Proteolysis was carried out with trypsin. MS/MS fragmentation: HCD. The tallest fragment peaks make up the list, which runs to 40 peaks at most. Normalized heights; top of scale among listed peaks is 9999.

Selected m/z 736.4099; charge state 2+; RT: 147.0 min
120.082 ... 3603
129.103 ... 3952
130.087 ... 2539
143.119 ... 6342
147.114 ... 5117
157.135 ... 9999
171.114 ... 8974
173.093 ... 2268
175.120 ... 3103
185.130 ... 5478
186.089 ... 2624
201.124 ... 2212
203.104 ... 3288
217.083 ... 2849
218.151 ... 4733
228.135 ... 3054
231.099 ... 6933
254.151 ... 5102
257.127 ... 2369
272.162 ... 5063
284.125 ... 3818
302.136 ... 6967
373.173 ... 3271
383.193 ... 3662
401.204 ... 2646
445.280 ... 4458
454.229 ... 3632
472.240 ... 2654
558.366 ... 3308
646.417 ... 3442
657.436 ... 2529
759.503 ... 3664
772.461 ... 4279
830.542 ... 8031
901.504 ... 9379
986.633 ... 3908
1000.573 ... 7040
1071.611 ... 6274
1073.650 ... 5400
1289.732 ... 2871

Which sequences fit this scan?
VATQ(+0.98)AVEDVLNIAK, 99%

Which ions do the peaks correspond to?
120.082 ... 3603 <?>
129.103 ... 3952 <y1-H2O>
130.087 ... 2539 <y1-NH3>
143.119 ... 6342 <a2>
147.114 ... 5117 <y1>
157.135 ... 9999 <IA-CO internal>
171.114 ... 8974 <b2>
173.093 ... 2268 <AT internal>
175.120 ... 3103 <?>
185.130 ... 5478 <IA internal>
186.089 ... 2624 <?>
201.124 ... 2212 <y2-NH3>
203.104 ... 3288 <TQ(+0.98)-CO internal>
217.083 ... 2849 <?>
218.151 ... 4733 <y2>
228.135 ... 3054 <LN internal>
231.099 ... 6933 <TQ(+0.98) internal>
254.151 ... 5102 <b3-H2O>
257.127 ... 2369 <?>
272.162 ... 5063 <b3>
284.125 ... 3818 <ATQ(+0.98)-H2O internal>
302.136 ... 6967 <ATQ(+0.98) internal>
373.173 ... 3271 <ATQ(+0.98)A internal>
383.193 ... 3662 <b4-H2O>
401.204 ... 2646 <b4>
445.280 ... 4458 <y4>
454.229 ... 3632 <b5-H2O>
472.240 ... 2654 <b5>
558.366 ... 3308 <y5>
646.417 ... 3442 <?>
657.436 ... 2529 <y6>
759.503 ... 3664 <?>
772.461 ... 4279 <y7>
830.542 ... 8031 <?>
901.504 ... 9379 <y8>
986.633 ... 3908 <?>
1000.573 ... 7040 <y9>
1071.611 ... 6274 <y10>
1073.650 ... 5400 <?>
1289.732 ... 2871 <?>